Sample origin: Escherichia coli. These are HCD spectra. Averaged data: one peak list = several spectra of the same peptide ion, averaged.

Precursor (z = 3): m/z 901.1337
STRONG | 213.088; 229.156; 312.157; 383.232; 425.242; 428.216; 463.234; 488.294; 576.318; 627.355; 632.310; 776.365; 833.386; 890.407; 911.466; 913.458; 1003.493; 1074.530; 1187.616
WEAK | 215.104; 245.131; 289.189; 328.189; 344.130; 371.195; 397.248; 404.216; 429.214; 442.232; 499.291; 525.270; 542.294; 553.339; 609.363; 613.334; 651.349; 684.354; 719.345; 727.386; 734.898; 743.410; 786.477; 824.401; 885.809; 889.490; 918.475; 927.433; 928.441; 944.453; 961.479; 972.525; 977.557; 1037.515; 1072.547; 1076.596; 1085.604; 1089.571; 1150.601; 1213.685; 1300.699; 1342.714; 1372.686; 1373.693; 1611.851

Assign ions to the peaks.
289.189: y3, 404.216: y4, 632.310: y6, 719.345: y7, 776.365: y8, 833.386: y9, 890.407: y10, 1003.493: y11, 1074.530: y12, 1300.699: y14, 1611.851: y17, 499.291: b5, 918.475: b9, 1187.616: b11, 1072.547: b10-18, 312.157: int. PDV, 328.189: int. DVI, 344.130: int. PMD, 371.195: int. GAEL, 425.242: int. PDVI, 428.216: int. ELAN, 609.363: int. PDVIIA, 429.214: int. ELAN+i

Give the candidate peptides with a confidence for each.
KGAELANSFK(co2)PDVIIALGGGSPMDAAK
Estimated probability: 0.99
Other possibilities: none

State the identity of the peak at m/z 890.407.
The peak at m/z 890.407 belongs to y10, i.e. the last 10 residues (GGGSPMDAAK), charge 1+.

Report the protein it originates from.
Bifunctional aldehyde-alcohol dehydrogenase AdhE (adhE, P0A9Q7), residues 527 to 553.